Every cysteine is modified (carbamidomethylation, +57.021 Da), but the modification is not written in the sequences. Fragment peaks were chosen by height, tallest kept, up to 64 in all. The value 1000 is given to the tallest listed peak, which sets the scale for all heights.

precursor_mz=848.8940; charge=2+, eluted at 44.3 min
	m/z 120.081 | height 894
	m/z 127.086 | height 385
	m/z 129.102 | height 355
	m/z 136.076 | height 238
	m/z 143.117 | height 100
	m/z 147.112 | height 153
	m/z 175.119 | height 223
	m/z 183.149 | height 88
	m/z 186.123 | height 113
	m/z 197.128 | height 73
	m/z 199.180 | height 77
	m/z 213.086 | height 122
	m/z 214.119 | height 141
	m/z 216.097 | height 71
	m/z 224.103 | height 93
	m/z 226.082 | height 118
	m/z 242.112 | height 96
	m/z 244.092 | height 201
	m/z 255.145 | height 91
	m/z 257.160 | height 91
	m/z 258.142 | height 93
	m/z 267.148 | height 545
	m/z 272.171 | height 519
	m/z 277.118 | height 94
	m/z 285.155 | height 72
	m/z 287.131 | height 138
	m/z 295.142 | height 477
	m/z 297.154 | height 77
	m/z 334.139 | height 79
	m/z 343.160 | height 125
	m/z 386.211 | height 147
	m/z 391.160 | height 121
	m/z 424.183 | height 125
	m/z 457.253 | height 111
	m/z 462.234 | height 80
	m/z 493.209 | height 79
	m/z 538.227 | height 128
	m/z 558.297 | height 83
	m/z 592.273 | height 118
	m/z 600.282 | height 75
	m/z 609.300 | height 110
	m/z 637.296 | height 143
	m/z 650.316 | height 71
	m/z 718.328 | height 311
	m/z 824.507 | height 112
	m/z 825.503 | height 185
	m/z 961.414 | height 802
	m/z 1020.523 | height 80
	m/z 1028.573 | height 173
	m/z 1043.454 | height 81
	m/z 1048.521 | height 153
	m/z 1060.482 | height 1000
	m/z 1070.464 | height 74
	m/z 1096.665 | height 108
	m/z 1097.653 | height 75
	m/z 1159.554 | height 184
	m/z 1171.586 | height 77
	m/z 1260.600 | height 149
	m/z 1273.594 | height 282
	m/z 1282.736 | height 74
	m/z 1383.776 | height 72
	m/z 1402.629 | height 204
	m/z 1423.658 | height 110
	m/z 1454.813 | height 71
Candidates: {"FFENVVNECTANPR": "99%"}
Chemical formula: C73H109N21O24S | Precursor error: +3.5 ppm | Cleavages seen: 11 of 13 | Protein match: Pyrophosphate--fructose 6-phosphate 1-phosphotransferase (PHATRDRAFT_55126, B7GCG9) | Protein positions: 189-202 | Residues the ladder does not order: N7-E8
Peaks accounted for:
120.081	Imm-F
175.119	y1
186.123	int NV-28
214.119	int NV
216.097	int EN-28
226.082	int EN-18
244.092	int EN
255.145	y2-17
267.148	a2
272.171	y2
277.118	int FE
295.142	b2
343.160	int ENV
386.211	y3
391.160	int FEN
424.183	b3
457.253	y4
538.227	b4
558.297	y5
609.300	a5
637.296	b5
718.328	y6
961.414	y8
1043.454	y9-17
1060.482	y9
1159.554	y10
1273.594	y11
1402.629	y12

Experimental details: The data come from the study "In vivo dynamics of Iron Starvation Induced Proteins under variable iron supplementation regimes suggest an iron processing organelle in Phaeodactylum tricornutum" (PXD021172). The sample comes from Phaeodactylum tricornutum. Digestion: trypsin. Which instrument? Q Exactive Plus.